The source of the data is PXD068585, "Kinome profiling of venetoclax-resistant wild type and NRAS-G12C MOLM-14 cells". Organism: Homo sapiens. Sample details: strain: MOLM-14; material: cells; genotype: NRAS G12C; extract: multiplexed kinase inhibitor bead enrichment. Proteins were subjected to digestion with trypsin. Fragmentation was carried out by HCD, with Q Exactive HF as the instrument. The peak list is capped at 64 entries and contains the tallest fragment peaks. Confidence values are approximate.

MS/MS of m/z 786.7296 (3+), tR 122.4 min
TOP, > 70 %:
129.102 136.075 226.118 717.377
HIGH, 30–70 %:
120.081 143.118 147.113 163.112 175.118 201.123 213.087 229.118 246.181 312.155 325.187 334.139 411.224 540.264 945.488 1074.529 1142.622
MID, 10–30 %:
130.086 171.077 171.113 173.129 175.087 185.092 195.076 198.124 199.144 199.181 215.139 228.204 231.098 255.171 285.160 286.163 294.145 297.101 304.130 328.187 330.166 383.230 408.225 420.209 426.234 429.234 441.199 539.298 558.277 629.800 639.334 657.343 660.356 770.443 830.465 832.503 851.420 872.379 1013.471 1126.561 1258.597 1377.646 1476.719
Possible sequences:
1. ETVVEVPQVTW[Oxidation]EDIGGLEDVK [75%]
Neutral mass: 2357.167 Da
Assignments: 129.102: y1-H2O, 130.086: y1-NH3, 147.113: y1, 213.087: b2-H2O, 231.098: b2, 246.181: y2, 312.155: b3-H2O, 325.187: internal-VPQ, 328.187: internal-VVE, 330.166: b3, 411.224: b4-H2O, 426.234: internal-PQVT, 429.234: b4, 540.264: b5-H2O, 558.277: b5, 629.800: y11-H2O 2+, 639.334: b6-H2O, 657.343: b6, 660.356: y6, 717.377: y7, 830.465: y8, 851.420: y15 2+, 945.488: y9, 1074.529: y10, 1258.597: y11-H2O, 1377.646: y12, 1476.719: y13